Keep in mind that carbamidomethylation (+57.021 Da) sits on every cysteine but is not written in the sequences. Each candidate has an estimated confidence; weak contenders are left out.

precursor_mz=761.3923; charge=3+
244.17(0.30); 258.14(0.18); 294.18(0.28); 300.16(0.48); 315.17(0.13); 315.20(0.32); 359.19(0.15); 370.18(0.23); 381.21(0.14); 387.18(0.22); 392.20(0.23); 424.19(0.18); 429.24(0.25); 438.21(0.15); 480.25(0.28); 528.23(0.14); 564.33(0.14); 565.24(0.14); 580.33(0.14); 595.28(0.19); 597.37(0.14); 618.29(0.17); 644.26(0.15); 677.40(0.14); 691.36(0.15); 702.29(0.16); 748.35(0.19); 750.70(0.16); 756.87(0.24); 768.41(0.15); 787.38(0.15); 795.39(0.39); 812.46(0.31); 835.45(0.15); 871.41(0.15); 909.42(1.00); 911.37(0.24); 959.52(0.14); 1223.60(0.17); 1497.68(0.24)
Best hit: NGFMNLALPFFAFSEPIAAPK
How sure: probable
Modifications: none
Elemental formula: C110H160N24O27S
Share of listed intensity explained: 14%
Bonds covered: 5 of 20
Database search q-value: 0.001
Precursor neutral mass: 2281.155 Da
Residues the ladder does not order: N1-A7, L8-A12, S14-A18, P20-K21
Annotated peaks:
ion	m/z
y2+	244.17
y3+	315.20
y8+	812.46
y9+	959.52
b7+	748.35

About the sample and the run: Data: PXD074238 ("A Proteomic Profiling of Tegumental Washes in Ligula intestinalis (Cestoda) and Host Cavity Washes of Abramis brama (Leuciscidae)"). Conditions of this sample: extract: PBS wash with protease inhibitors. The proteins had been digested by trypsin. Instrument for these spectra: timsTOF Pro.